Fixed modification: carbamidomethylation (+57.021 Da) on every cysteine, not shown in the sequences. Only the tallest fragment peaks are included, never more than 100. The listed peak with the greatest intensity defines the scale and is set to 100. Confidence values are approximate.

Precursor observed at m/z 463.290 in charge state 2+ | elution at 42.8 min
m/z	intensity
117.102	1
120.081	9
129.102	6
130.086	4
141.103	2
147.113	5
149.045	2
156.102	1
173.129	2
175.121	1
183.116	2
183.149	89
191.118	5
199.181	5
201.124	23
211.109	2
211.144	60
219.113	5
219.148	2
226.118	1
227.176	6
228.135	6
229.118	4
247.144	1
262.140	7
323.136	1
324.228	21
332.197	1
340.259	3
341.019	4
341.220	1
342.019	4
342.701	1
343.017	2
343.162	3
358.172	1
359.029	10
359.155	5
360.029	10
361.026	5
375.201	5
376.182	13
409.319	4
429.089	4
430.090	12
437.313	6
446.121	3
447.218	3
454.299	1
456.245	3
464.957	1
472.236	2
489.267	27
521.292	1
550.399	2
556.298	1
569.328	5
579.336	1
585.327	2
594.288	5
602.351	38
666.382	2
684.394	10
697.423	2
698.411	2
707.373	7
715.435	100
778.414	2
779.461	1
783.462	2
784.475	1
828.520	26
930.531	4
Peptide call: PLLLLNDK
Confidence: very high, 99%
Not ruled out: none in contention
Modifications: none | Calculated mass: 924.5644 Da | Organism: Homo sapiens | Measured neutral mass: 924.565 Da
Peak labels: 129.102 = y1-H2O | 130.086 = y1-NH3 | 147.113 = y1 | 183.149 = a2 | 199.181 = int LL-CO | 211.144 = b2 | 227.176 = int LL | 228.135 = int LN | 262.140 = y2 | 324.228 = b3 | 340.259 = int LLL | 341.220 = int LLN | 343.162 = int LND | 358.172 = y3-H2O | 359.155 = y3-NH3 | 376.182 = y3 | 409.319 = a4 | 437.313 = b4 | 456.245 = int LLND | 472.236 = y4-NH3 | 489.267 = y4 | 550.399 = b5 | 585.327 = y5-NH3 | 602.351 = y5 | 697.423 = y6-H2O | 698.411 = y6-NH3 | 715.435 = y6 | 779.461 = b7 | 828.520 = y7

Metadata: The sample originates from Homo sapiens. The digesting enzyme was trypsin. Note that fragmentation was by HCD.